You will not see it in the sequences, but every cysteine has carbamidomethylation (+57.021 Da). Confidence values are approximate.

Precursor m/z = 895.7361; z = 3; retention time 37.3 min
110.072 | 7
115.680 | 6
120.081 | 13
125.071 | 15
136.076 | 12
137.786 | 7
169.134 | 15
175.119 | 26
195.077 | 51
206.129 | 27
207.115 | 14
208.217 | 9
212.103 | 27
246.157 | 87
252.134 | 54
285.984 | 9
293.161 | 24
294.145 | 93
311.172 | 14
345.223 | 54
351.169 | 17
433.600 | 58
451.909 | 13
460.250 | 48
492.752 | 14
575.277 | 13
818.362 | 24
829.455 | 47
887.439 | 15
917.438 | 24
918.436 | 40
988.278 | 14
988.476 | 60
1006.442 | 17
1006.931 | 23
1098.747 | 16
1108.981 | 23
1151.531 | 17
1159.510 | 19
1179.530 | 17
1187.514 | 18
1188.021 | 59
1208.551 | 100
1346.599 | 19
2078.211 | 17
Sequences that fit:
1. NPVGTGFSFTDDTHGYAVNEDDVAR via the M+1 peak [90%]
Formula: C115H166N32O43 | Theoretical neutral mass: 2683.1787 Da | Intensity explained: 65% | Cleavages seen: 13 of 24 | Protein: Probable serine carboxypeptidase CPVL (CPVL, Q9H3G5) | Neutral mass: 2684.186 Da (M+1 peak)
Explained peaks: 110.07 imm H | 120.08 imm F | 136.08 imm Y | 175.12 y1+ | 195.08 b2-NH3+ | 212.10 b2+ | 246.16 y2+ | 293.16 b3-H2O+ | 294.15 b3-NH3+ | 311.17 b3+ | 345.22 y3+ | 351.17 b4-NH3+ | 460.25 y4+ | 575.28 y5+ | 818.36 y7+ | 917.44 y8+ | 918.44 y8+ isotope | 988.48 y9+ | 1006.44 y18++ | 1151.53 y10+ | 1187.51 y22++ | 1188.02 y22++ isotope | 1208.55 y11+

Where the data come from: The sample analysed here came from Homo sapiens. Fragmentation by HCD.